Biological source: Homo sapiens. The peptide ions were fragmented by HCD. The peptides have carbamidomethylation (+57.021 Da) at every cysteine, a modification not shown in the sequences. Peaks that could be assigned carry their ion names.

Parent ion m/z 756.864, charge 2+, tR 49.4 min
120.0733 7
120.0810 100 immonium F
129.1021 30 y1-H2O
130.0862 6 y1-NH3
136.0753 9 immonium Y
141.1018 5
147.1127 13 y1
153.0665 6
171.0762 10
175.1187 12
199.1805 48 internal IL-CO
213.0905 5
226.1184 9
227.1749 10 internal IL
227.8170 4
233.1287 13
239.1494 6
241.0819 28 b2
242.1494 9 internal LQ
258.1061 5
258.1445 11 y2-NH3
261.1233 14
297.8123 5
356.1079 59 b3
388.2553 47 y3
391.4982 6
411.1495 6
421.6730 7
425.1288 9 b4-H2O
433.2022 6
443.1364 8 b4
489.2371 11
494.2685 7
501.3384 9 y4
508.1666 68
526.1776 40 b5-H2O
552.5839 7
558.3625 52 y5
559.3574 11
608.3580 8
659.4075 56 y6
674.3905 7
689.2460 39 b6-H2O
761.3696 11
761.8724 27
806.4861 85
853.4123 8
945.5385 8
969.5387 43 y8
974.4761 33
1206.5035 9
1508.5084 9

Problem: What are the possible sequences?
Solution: {"[Gln->pyro-Glu]-QEDSTYFTGILQK": 0.99}

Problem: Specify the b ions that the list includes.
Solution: b2, b3 and b4.

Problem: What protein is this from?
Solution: Reticulon-1 (RTN1, Q16799), residues 117 to 129.

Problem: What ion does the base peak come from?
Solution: Ion immonium F is the peak at m/z 120.0810: the immonium ion of phenylalanine.